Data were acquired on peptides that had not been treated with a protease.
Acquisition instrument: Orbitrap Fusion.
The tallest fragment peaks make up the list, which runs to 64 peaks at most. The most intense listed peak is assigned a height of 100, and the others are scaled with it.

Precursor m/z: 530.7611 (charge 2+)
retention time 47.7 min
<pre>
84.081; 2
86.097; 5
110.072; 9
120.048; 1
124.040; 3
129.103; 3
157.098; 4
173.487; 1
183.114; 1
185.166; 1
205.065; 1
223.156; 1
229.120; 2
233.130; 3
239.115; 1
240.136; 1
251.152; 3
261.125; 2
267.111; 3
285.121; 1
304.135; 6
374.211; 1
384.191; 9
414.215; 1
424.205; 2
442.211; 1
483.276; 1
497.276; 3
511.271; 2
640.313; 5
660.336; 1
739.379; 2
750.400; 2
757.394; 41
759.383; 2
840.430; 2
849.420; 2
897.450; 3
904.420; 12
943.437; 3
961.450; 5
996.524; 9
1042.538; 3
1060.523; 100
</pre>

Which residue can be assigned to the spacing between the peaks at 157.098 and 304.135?
Observed difference: 147.037. Matching residue: methionine (M) with oxidation. Residue mass: 147.035.

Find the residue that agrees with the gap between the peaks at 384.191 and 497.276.
Observed 113.085, residue mass 113.084, matched to leucine or isoleucine (L/I).

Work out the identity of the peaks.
{"precursor": 1060.523, "y6": 757.394, "y7": 904.420, "y3": 384.191, "imm(H)": 110.072, "b3": 304.135, "y8": 961.450, "int(PYLHE)": 640.313, "imm(L/I)": 86.097, "b2": 157.098, "y4": 497.276, "y8-CH4SO": 897.450, "a2": 129.103, "b8": 943.437, "y2-H2O": 229.120, "int(PYLH)": 511.271, "y7-CH4SO": 840.430, "y6-H2O": 739.379, "b7-CH4SO": 750.400, "y4-H2O 2+": 240.136, "int(PYL)": 374.211, "y5": 660.336, "int(YLH)": 414.215}

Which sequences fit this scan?
VGM(+15.99)PYLHEV
Certainty: very strong, 99%

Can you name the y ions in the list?
y3, y4, y5, y6, y7 and y8.

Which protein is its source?
RasGAP-activating-like protein 1 (RASAL1, O95294), residues 358 to 366.